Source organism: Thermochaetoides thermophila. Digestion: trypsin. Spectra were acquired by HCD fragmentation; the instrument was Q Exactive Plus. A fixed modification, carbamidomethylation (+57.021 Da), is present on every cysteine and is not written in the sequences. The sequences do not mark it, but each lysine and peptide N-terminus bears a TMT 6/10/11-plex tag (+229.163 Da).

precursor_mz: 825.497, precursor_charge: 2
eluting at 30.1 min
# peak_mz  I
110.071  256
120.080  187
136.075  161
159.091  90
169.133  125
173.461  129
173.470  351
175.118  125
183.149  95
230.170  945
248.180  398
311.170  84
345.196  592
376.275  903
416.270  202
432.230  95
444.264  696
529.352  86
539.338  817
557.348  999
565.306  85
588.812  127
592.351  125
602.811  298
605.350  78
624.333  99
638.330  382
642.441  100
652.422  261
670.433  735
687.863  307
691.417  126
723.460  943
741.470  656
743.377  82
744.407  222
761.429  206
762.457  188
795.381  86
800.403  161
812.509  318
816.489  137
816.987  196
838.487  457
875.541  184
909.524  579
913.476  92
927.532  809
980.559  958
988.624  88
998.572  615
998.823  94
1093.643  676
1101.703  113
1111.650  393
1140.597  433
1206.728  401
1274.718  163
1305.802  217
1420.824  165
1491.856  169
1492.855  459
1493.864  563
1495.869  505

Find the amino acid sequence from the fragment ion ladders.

At charge 2+, a precursor m/z of 825.497 gives a neutral mass of 1648.979 Da.

y fragments, read from the C-terminus, starting with one water and one proton (19.018):
y1 376.275: +357.257 = K(+229.16)
y2 539.338: +163.063 = Y
y3 652.422: +113.084 = L/I
y4 723.460: +71.038 = A
y5 838.487: +115.027 = D
y6 909.524: +71.037 = A
y7 980.559: +71.035 = A
y8 1093.643: +113.084 = L/I
y9 1206.728: +113.085 = L/I
y10 1305.802: +99.074 = V
Intact peptide (MH+) less the final y ion: 344.18 = D with the terminal +229.16

The b-ion series, read from the N-terminus, with a start of 1.007 (one proton):
b1 345.196: +344.189 = D with the terminal +229.16
b2 444.264: +99.068 = V
b3 557.348: +113.084 = L/I
b4 670.433: +113.085 = L/I
b5 741.470: +71.037 = A
b6 812.509: +71.039 = A
b7 927.532: +115.023 = D
b8 998.572: +71.040 = A
b9 1111.650: +113.078 = L/I
b10 1274.718: +163.068 = Y
The gap from the last b ion to the whole peptide (MH+, less water) is 357.26, which corresponds to K(+229.16)

The matched peptide is DVLLAADAIYK, calculated mass 1648.981 Da. The masses do not tell L from I, so that choice is not read from the ladders.

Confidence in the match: 0.99
Peak identities: y1 = 376.275, y2 = 539.338, y3 = 652.422, y4 = 723.460, y5 = 838.487, y6 = 909.524, y7 = 980.559, y8 = 1093.643, y9 = 1206.728, y10 = 1305.802, b1 = 345.196, b2 = 444.264, b3 = 557.348, b4 = 670.433, b5 = 741.470, b6 = 812.509, b7 = 927.532, b8 = 998.572, b9 = 1111.650, b10 = 1274.718, a2 = 416.270, a3 = 529.352, a4 = 642.441, parent-18^2+ = 816.489, parent-17^2+ = 816.987, imm(Y) = 136.075, tag ion = 230.170